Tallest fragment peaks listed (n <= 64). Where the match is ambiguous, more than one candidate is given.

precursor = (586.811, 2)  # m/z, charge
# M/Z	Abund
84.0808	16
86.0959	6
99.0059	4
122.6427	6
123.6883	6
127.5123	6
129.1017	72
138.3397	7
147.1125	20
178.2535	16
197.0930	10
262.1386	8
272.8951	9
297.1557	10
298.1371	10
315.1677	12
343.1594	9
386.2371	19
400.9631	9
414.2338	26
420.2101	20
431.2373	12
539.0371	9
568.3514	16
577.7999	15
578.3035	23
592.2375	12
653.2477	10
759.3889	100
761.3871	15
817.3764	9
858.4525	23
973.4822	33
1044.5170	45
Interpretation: KADVPLESADK (confidence 99%)
Modifications: none
Theoretical neutral mass: 1171.6085 Da
Share of listed intensity explained: 73%
Cleavages seen: 7 of 10
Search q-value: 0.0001
Stretches of unproven order: P5-E7, S8-A9
What each peak is:
84.08,Imm-K-NH3
86.10,Imm-L/I
129.10,y1-H2O
147.11,y1
262.14,y2
297.16,b3-H2O
298.14,b3-NH3
315.17,b3
386.24,a4
414.23,b4
420.21,y4
577.80,p-H2O(2+)
578.30,p-NH3(2+)
759.39,y7
858.45,y8
973.48,y9
1044.52,y10

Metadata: Sample conditions: organism: Saccharomyces cerevisiae. The proteins underwent trypsin digestion. Fragmentation was carried out by HCD.